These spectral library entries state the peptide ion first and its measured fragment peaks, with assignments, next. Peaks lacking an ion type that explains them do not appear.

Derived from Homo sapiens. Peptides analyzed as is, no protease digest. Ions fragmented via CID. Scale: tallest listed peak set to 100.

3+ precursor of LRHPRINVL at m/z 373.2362
mz 132.102 intensity 5 y1
mz 204.130 intensity 1 b3(2+)
mz 330.709 intensity 1 b5(2+)
mz 356.230 intensity 4 y6(2+)
mz 367.564 intensity 3 p-NH3(3+)
mz 407.252 intensity 2 b3
mz 444.270 intensity 16 b7(2+)
mz 493.805 intensity 100 b8(2+)
mz 502.806 intensity 1 y8(2+)
ID confidence: 99%

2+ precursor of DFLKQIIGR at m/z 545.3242
mz 232.140 intensity 13 y2
mz 235.108 intensity 40 a2
mz 242.186 intensity 10 internal-LK
mz 263.103 intensity 31 b2
mz 345.224 intensity 24 y3
mz 357.734 intensity 21 y6(2+)
mz 376.186 intensity 12 b3
mz 414.276 intensity 39 y7(2+)
mz 458.308 intensity 41 y4
mz 483.330 intensity 4 internal-LKQI
mz 487.810 intensity 81 y8(2+)
mz 536.815 intensity 65 p-NH3(2+)
mz 569.342 intensity 13 y5-NH3
mz 586.367 intensity 100 y5
mz 632.339 intensity 13 b5
mz 714.464 intensity 56 y6
mz 745.424 intensity 4 b6
mz 827.547 intensity 15 y7
mz 858.504 intensity 4 b7
ID confidence: 99%

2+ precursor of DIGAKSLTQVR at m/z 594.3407
mz 201.123 intensity 11 a2
mz 286.139 intensity 14 b3
mz 357.176 intensity 14 b4
mz 416.255 intensity 12 y7(2+)
mz 451.775 intensity 5 y8(2+)
mz 471.281 intensity 5 y9-H2O(2+)
mz 471.775 intensity 3 y9-NH3(2+)
mz 480.287 intensity 51 y9(2+)
mz 503.294 intensity 16 y4
mz 527.816 intensity 5 y10-H2O(2+)
mz 536.828 intensity 100 y10(2+)
mz 572.302 intensity 6 b6
mz 585.832 intensity 20 p-NH3(2+)
mz 616.385 intensity 16 y5
mz 685.390 intensity 6 b7
mz 703.410 intensity 73 y6
mz 831.508 intensity 27 y7
mz 959.551 intensity 10 y9
ID confidence: 99%

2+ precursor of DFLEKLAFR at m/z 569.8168
mz 235.108 intensity 46 a2
mz 243.134 intensity 8 internal-LE
mz 263.103 intensity 30 b2
mz 317.706 intensity 6 y5(2+)
mz 322.188 intensity 13 y2
mz 373.219 intensity 6 y6-H2O(2+)
mz 376.186 intensity 16 b3
mz 382.227 intensity 5 y6(2+)
mz 393.224 intensity 42 y3
mz 438.769 intensity 59 y7(2+)
mz 505.230 intensity 12 b4
mz 506.309 intensity 71 y4
mz 512.303 intensity 100 y8(2+)
mz 560.813 intensity 34 p-H2O(2+)
mz 561.305 intensity 48 p-NH3(2+)
mz 634.404 intensity 71 y5
mz 728.398 intensity 5 b6-H2O
mz 746.410 intensity 14 b6
mz 763.447 intensity 67 y6
mz 817.439 intensity 6 b7
mz 876.531 intensity 22 y7
ID confidence: 99%

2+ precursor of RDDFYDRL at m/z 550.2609
mz 271.175 intensity 12 y2-NH3
mz 272.135 intensity 17 b2
mz 288.203 intensity 66 y2
mz 370.135 intensity 8 b3-NH3
mz 387.162 intensity 85 b3
mz 484.716 intensity 54 b7(2+)
mz 534.228 intensity 11 b4
mz 541.747 intensity 84 p-NH3(2+)
mz 697.296 intensity 21 b5
mz 713.361 intensity 86 y5
mz 795.287 intensity 9 b6-NH3
mz 812.321 intensity 100 b6
mz 828.388 intensity 22 y6
mz 943.412 intensity 10 y7
ID confidence: 99%